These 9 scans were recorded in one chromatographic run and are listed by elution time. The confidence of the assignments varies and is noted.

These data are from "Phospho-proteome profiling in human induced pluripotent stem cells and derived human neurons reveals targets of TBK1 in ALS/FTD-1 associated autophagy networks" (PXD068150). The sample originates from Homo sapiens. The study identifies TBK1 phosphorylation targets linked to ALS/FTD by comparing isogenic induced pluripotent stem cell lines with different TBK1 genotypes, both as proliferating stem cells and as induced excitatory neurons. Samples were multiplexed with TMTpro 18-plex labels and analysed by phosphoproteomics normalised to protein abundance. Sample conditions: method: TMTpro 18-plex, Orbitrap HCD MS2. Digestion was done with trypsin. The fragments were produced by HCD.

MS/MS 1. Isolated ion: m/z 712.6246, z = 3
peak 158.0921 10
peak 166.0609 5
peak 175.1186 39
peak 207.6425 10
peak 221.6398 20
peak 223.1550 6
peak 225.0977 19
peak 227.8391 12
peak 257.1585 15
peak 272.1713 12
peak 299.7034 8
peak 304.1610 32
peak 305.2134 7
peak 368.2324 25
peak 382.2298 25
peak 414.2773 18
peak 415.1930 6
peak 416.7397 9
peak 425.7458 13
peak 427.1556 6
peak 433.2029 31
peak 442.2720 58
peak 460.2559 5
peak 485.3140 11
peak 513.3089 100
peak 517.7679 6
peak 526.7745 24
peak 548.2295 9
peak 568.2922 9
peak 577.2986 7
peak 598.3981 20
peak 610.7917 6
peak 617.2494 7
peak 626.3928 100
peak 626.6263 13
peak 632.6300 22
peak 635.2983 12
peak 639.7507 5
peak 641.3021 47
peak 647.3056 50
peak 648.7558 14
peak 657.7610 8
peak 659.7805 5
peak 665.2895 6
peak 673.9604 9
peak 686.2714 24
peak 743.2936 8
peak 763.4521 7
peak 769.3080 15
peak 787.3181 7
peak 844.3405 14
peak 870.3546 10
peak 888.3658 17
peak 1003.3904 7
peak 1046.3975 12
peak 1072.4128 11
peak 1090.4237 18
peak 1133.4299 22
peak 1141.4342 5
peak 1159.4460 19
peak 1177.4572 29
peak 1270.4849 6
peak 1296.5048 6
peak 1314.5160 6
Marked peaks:
175.1186  y1+ +R
304.1610  y2+ +E
433.2029  y3+ +E
548.2295  y4+ +D
442.2720  b1+ +[TMTpro]-H
221.6398  b1++
513.3089  b2+ +A
257.1585  b2++
626.3928  b3+ +I
763.4521  b4+ +H
382.2298  b4++
425.7458  b5++ +S
158.0921  y1-NH3+
415.1930  y3-H2O+
617.2494  y5-H3PO4+
416.7397  b5-H2O++
460.2559  b6-H3PO4++
517.7679  b7-H3PO4++
568.2922  b8-H3PO4++
414.2773  a1+
485.3140  a2+
598.3981  a3+
225.0977  internal-HS
305.2134  whole tag
Peptide: [TMTpro]-HAIHSS[Phospho]DTTSS[Phospho]DEER (very low) / [TMTpro]-HAIHS[Phospho]SDTTSS[Phospho]DEER (very low) / [TMTpro]-HAIHSSDTTS[Phospho]S[Phospho]DEER (very low) / [TMTpro]-HAIHSS[Phospho]DTTS[Phospho]SDEER (very low)
The peaks do not settle the modification site.

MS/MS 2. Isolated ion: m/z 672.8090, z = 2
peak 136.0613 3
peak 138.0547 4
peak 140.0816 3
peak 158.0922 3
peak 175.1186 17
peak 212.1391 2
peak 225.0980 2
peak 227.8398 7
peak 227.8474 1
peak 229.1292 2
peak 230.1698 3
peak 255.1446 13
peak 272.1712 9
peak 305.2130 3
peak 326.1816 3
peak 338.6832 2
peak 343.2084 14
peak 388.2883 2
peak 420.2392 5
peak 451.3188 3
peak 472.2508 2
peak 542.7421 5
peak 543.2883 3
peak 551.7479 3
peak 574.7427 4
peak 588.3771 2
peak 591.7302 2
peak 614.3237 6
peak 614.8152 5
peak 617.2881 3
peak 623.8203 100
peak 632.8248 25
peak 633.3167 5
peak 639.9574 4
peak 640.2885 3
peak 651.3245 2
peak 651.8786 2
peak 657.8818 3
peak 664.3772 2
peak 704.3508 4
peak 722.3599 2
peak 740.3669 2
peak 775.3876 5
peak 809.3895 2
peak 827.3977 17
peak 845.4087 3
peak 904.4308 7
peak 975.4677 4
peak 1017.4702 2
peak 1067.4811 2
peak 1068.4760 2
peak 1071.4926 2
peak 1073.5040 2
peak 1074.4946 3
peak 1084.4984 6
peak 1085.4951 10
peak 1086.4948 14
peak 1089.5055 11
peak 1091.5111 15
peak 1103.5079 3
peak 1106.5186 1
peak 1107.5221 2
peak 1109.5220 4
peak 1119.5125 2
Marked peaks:
175.1186  y1+ +R
272.1712  y2+ +P
343.2084  y3+ +A
472.2508  y4+ +E
543.2883  y5+ +A
614.3237  y6+ +A
420.2392  b1+ +[TMTpro]-D
158.0922  y1-NH3+
255.1446  y2-NH3+
326.1816  y3-NH3+
740.3669  y8-H3PO4+
827.3977  y9-H3PO4+
633.3167  b4-H3PO4+
704.3508  b5-H3PO4+
775.3876  b6-H3PO4+
904.4308  b7-H3PO4+
975.4677  b8-H3PO4+
623.8203  precursor-H3PO4++
305.2130  whole tag
Peptide: [TMTpro]-DSGS[Phospho]AAEAPR (fairly high) / [TMTpro]-DS[Phospho]GSAAEAPR (very low)
The peaks do not settle the modification site.
Calculated mass: 1343.6043 Da
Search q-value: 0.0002
Stretches of unproven order: S2-S4

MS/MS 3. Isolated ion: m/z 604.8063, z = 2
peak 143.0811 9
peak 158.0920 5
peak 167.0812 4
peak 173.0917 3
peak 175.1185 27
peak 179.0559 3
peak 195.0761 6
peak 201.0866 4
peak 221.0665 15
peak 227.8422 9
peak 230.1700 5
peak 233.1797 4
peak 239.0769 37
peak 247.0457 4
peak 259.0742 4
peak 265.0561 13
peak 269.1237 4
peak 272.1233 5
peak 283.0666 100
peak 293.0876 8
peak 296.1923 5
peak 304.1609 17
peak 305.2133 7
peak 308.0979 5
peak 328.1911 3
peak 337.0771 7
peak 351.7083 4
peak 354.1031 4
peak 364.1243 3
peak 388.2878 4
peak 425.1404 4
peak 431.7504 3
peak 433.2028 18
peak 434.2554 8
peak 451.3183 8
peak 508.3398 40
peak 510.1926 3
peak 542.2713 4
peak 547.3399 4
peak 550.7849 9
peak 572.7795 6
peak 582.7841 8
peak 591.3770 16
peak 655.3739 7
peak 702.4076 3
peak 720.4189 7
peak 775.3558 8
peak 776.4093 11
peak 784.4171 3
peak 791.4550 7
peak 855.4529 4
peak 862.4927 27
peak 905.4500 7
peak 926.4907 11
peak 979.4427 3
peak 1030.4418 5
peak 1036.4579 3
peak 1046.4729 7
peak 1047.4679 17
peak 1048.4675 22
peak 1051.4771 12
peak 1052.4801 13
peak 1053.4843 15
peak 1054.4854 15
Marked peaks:
175.1185  y1+ +R
304.1609  y2+ +E
433.2028  y3+ +E
775.3558  y6+ +LND
434.2554  b1+ +[TMTpro]-E
547.3399  b2+ +L
776.4093  b4+ +ND
905.4500  b5+ +E
158.0920  y1-NH3+
305.2133  whole tag
Peptide: [TMTpro]-ELNDEER (high)
Calculated mass: 1207.6005 Da
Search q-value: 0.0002
Stretches of unproven order: N3-D4

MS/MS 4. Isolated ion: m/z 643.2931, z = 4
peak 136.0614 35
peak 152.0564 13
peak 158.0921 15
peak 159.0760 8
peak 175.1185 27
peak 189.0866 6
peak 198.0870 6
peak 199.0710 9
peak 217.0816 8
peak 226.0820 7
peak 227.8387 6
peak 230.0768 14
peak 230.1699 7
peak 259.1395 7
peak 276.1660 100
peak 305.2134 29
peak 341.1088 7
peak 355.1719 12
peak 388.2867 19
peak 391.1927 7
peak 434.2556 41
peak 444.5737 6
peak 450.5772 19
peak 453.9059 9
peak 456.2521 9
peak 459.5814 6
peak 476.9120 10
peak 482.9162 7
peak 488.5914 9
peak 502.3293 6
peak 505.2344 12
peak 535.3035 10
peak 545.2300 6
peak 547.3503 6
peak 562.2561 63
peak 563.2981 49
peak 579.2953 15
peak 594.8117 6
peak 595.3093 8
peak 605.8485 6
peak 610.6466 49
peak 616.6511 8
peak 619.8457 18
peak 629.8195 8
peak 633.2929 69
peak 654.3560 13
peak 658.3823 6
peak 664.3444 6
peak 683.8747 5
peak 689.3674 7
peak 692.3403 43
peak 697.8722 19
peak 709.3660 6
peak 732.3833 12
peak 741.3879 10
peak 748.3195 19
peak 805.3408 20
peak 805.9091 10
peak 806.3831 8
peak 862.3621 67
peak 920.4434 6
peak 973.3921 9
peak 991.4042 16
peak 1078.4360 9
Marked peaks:
175.1185  y1+ +R
276.1660  y2+ +T
391.1927  y3+ +D
505.2344  y4+ +N
562.2561  y5+ +G
633.2929  y6+ +A
748.3195  y7+ +D
805.3408  y8+ +G
862.3621  y9+ +G
991.4042  y10+ +E
1078.4360  y11+ +S
434.2556  b1+ +[TMTpro]-E
563.2981  b2+ +E
692.3403  b3+ +E
806.3831  b4+ +N
619.8457  b5++ +K[TMTpro]
158.0921  y1-NH3+
259.1395  y2-NH3+
545.2300  y5-NH3+
973.3921  y10-H2O+
654.3560  b6-H3PO4++
697.8722  b7-H3PO4++
741.3879  b8-H3PO4++
805.9091  b9-H3PO4++
920.4434  b12-H3PO4++
535.3035  a2+
664.3444  a3+
189.0866  internal-SE-CO
199.0710  internal-SE-H2O
217.0816  internal-SE
230.0768  internal-ND
547.3503  internal-NK[TMTpro]
305.2134  whole tag
Peptide: [TMTpro]-EEENK[TMTpro]S[Phospho]SSEGGDAGNDTR (fairly high) / [TMTpro]-EEENK[TMTpro]SS[Phospho]SEGGDAGNDTR (very low)
The peaks do not settle the modification site.
Calculated mass: 2569.1426 Da
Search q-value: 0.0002
Stretches of unproven order: S6-S7

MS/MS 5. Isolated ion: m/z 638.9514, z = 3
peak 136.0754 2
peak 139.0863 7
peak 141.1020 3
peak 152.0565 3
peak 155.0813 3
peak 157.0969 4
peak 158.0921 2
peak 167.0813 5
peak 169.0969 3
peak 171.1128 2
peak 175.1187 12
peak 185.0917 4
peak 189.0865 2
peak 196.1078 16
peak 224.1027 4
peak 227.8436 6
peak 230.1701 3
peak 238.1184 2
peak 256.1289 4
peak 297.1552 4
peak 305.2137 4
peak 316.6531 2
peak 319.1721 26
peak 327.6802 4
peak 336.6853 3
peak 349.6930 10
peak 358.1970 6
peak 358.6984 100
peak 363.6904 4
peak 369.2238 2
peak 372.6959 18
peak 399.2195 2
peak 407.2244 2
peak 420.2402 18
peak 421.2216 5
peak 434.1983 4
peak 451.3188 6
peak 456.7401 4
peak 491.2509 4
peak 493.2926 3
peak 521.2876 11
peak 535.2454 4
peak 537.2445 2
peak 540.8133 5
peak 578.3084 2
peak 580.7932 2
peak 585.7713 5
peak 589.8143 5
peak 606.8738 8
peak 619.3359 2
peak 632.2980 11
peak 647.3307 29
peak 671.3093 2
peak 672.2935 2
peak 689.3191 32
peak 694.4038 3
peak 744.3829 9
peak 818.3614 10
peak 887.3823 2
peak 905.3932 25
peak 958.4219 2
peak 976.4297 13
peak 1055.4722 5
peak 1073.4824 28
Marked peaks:
175.1187  y1+ +R
319.1721  y3+ +GS
434.1983  y4+ +D
535.2454  y5+ +T
632.2980  y6+ +P
316.6531  y6++
689.3191  y7+ +G
818.3614  y8+ +E
905.3932  y9+ +S
976.4297  y10+ +A
1073.4824  y11+ +P
537.2445  y11++
585.7713  y12++ +P
420.2402  b1+ +[TMTpro]-D
521.2876  b2+ +T
578.3084  b3+ +G
158.0921  y1-NH3+
671.3093  y7-H2O+
672.2935  y7-NH3+
887.3823  y9-H2O+
958.4219  y10-H2O+
1055.4722  y11-H2O+
647.3307  b4-H3PO4+
744.3829  b5-H3PO4+
493.2926  a2+
141.1020  internal-PA-CO
155.0813  internal-GP
169.0969  internal-PA
238.1184  internal-PAS-H2O
256.1289  internal-PAS
305.2137  whole tag
Peptide: [TMTpro]-DTGS[Phospho]PPASEGPTDGSR (high)
Calculated mass: 1913.8329 Da
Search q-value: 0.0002
Stretches of unproven order: G14-S15

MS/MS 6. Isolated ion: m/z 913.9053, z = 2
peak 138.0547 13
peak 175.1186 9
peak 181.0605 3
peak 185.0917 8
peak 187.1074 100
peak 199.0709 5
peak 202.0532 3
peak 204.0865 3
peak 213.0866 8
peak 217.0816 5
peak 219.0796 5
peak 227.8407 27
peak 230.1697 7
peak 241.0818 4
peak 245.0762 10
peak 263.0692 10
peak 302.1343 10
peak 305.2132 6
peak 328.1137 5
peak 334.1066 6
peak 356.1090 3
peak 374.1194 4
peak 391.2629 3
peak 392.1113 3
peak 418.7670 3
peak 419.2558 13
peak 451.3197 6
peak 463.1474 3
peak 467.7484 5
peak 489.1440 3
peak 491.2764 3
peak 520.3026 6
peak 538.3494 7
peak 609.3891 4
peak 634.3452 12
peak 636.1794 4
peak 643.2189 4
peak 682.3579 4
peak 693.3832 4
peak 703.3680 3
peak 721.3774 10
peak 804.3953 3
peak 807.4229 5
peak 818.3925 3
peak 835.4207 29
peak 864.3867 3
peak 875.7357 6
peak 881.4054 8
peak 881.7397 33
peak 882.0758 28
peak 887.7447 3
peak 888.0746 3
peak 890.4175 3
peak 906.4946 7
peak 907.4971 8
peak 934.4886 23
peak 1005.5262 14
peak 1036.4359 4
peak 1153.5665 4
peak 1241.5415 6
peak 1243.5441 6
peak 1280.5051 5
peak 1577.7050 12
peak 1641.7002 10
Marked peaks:
187.1074  y2+ +PA
302.1343  y3+ +D
419.2558  b1+ +[TMTpro]-N
520.3026  b2+ +T
634.3452  b3+ +N
721.3774  b4+ +S
835.4207  b5+ +N
934.4886  b6+ +V
1005.5262  b7+ +A
703.3680  b4-H2O+
818.3925  b5-NH3+
391.2629  a1+
693.3832  a4+
807.4229  a5+
906.4946  a6+
334.1066  internal-AM[Oxidation]D
356.1090  internal-DEE-H2O
374.1194  internal-DEE
392.1113  internal-M[Oxidation]DE
463.1474  internal-AM[Oxidation]DE
489.1440  internal-DEED
305.2132  whole tag
907.4971  a6+ M+1
Peptide: [TMTpro]-NTNSNVAM[Oxidation]DEEDPA (high)
Calculated mass: 1825.7961 Da
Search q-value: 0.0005
Stretches of unproven order: M8-E11, P13-A14

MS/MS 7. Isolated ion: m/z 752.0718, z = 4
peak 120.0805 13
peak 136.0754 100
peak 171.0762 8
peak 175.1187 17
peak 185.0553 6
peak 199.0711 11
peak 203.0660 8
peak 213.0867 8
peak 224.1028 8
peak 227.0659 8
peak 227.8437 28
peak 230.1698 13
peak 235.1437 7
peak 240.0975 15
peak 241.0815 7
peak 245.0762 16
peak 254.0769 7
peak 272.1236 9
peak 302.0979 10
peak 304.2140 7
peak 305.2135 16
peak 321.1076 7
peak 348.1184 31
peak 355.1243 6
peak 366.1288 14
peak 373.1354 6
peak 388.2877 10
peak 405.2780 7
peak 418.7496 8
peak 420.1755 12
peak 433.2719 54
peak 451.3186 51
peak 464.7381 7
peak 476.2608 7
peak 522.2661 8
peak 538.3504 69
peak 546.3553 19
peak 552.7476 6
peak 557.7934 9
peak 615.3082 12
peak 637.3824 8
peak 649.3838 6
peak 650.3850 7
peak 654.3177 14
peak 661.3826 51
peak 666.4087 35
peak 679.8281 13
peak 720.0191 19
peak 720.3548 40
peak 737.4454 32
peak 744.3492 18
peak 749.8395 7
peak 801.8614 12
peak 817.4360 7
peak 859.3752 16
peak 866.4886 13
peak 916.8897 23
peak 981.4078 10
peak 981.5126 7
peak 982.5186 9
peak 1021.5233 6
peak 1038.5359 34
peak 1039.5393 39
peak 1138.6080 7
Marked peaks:
175.1187  y1+ +R
304.2140  y2++ +K[TMTpro]
418.7496  y4++ +ND
476.2608  y5++ +D
557.7934  y6++ +Y
615.3082  y7++ +D
679.8281  y8++ +E
744.3492  y9++ +E
801.8614  y10++ +D
859.3752  y11++ +D
916.8897  y12++ +D
981.4078  y13++ +E
433.2719  b1+ +[TMTpro]-Q
546.3553  b2+ +I
661.3826  b3+ +D
817.4360  b5-H3PO4+
405.2780  a1+
136.0754  Y immonium
305.2135  whole tag
Peptide: [TMTpro]-QIDS[Phospho]SEEDDDEEDYDNDK[TMTpro]R (low) / [TMTpro]-QIDSS[Phospho]EEDDDEEDYDNDK[TMTpro]R (low)
The peaks do not settle the modification site.

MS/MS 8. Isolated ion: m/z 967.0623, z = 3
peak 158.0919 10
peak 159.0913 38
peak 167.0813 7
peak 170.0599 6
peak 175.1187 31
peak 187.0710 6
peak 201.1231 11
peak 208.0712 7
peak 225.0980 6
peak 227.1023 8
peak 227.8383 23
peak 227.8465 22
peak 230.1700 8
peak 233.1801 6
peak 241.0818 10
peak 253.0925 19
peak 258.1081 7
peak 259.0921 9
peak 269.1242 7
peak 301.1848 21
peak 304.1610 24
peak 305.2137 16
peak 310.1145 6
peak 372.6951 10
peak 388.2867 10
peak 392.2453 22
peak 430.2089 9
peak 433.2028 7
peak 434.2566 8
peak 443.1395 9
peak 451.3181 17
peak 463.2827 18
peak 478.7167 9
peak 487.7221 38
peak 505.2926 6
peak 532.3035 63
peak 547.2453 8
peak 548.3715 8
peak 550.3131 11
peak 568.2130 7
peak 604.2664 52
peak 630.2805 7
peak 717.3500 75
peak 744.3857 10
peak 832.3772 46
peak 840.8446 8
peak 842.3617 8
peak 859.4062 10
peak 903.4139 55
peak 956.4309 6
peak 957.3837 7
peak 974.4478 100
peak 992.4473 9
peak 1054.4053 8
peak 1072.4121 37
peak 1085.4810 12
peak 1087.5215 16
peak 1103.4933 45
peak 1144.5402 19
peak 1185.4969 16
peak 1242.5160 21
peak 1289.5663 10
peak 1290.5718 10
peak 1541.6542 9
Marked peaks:
175.1187  y1+ +R
304.1610  y2+ +E
433.2028  y3+ +E
547.2453  y4+ +N
604.2664  y5+ +G
717.3500  y6+ +L
832.3772  y7+ +D
903.4139  y8+ +A
974.4478  y9+ +A
1103.4933  y10+ +E
1289.5663  y11+ +W
392.2453  b1+ +[TMTpro]-S
463.2827  b2+ +A
630.2805  b3+ +S[Phospho]
842.3617  b5+ +PD
957.3837  b6+ +D
1072.4121  b7+ +D
1185.4969  b8+ +L
1242.5160  b9+ +G
158.0919  y1-NH3+
1085.4810  y10-H2O+
532.3035  b3-H3PO4+
744.3857  b5-H3PO4+
859.4062  b6-H3PO4+
1054.4053  b7-H2O+
1087.5215  b8-H3PO4+
1144.5402  b9-H3PO4+
187.0710  internal-AD
241.0818  internal-EE-H2O
258.1081  internal-AAD
259.0921  internal-EE
443.1395  internal-PDDD
159.0913  W immonium
305.2137  whole tag
1290.5718  y11+ M+1
Peptide: [TMTpro]-SAS[Phospho]PDDDLGSS[Phospho]NWEAADLGNEER (medium) / [TMTpro]-SAS[Phospho]PDDDLGS[Phospho]SNWEAADLGNEER (very low)
The peaks do not settle the modification site.

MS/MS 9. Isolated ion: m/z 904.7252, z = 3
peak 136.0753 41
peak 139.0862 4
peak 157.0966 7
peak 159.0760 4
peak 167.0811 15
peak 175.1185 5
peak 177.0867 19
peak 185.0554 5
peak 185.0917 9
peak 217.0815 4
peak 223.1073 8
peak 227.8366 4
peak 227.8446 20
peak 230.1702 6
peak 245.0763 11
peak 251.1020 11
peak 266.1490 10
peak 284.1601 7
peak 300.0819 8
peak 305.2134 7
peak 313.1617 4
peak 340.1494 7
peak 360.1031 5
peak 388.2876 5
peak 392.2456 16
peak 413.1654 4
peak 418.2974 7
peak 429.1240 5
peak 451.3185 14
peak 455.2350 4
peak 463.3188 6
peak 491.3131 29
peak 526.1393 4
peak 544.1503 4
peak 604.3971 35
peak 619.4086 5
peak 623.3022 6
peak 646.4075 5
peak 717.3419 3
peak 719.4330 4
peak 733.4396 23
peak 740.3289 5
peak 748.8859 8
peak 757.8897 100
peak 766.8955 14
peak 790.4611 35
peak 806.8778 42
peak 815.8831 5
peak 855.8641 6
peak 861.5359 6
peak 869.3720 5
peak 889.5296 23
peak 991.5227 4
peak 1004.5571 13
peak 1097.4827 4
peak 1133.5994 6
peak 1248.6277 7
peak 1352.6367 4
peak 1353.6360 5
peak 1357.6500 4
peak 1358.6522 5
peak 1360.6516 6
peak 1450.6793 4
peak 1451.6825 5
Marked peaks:
177.0867  y2+ +SA
340.1494  y3+ +Y
623.3022  y6+ +PSV
392.2456  b1+ +[TMTpro]-S
491.3131  b2+ +V
604.3971  b3+ +I
733.4396  b4+ +E
790.4611  b5+ +G
889.5296  b6+ +V
1004.5571  b7+ +D
1133.5994  b8+ +E
1248.6277  b9+ +D
1450.6793  b11+ +SD
159.0760  y2-H2O+
463.3188  a2+
861.5359  a6+
266.1490  internal-PSV-H2O
284.1601  internal-PSV
360.1031  internal-DED
136.0753  Y immonium
305.2134  whole tag
1451.6825  b11+ M+1
Peptide: [TMTpro]-SVIEGVDEDSDIS[Phospho]DDEPSVYSA (fairly high) / [TMTpro]-SVIEGVDEDSDISDDEPS[Phospho]VYSA (very low)
The peaks do not settle the modification site.
Calculated mass: 2711.1547 Da
Stretches of unproven order: S10-D11, I12-E16, P17-V19, S21-A22